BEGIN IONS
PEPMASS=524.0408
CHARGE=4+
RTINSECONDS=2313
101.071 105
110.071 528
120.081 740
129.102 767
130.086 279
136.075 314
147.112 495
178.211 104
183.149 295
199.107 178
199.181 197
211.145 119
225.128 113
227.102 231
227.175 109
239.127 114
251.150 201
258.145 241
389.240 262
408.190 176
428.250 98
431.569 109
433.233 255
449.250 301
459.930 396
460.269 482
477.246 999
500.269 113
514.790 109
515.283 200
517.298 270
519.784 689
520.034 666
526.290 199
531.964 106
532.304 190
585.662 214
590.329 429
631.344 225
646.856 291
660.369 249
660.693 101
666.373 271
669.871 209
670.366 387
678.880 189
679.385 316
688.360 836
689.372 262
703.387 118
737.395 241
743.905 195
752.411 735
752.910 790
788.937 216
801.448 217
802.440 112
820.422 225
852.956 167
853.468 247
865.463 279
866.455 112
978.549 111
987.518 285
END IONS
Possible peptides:
1) PELHIFQIKGEIGNQLEK, 99%
Mods: none | Error: +1.1 ppm | Explained intensity: 77% | Backbone bonds with an ion: 13 of 17 | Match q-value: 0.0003 | Precursor neutral mass: 2092.134 Da | Cleavage: one end was not made by the enzyme | Order not fixed by the main ion series: P1-E2, L3-H4, G10-E11, L16-E17
Fragment assignments: 101.071 -> immonium Q | 110.071 -> immonium H | 120.081 -> immonium F | 129.102 -> y1-18 | 130.086 -> y1-17 | 147.112 -> y1 | 199.107 -> a2 | 227.102 -> b2 | 239.127 -> b4^2+ | 251.150 -> int(LH) | 258.145 -> y2-18 | 389.240 -> y3 | 428.250 -> int(IKGE) | 431.569 -> b11^3+ | 433.233 -> b7^2+ | 449.250 -> a4 | 477.246 -> b4 | 500.269 -> y4-17 | 517.298 -> y4 | 519.784 -> p-17^4+ | 520.034 -> p-17^4+ iso1 | 526.290 -> b14^3+ | 590.329 -> b5 | 631.344 -> y5 | 646.856 -> b11^2+ | 669.871 -> y12-18^2+ | 670.366 -> y6-18 | 678.880 -> y12^2+ | 688.360 -> y6 | 689.372 -> y6 iso1 | 703.387 -> b12^2+ | 737.395 -> b6 | 743.905 -> y13-17^2+ | 752.411 -> y13^2+ | 752.910 -> y13^2+ iso1 | 788.937 -> b14^2+ | 801.448 -> y7 | 802.440 -> y7 iso1 | 852.956 -> b15^2+ | 853.468 -> b15^2+ iso1 | 865.463 -> b7 | 866.455 -> b7 iso1 | 978.549 -> b8 | 987.518 -> y9

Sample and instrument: The sample: run type: standard; material: synthetic tryptic peptide pool. The peptide ions were fragmented by HCD; the mass spectrometer was Orbitrap Fusion ETD. The sample consists of synthetic peptides.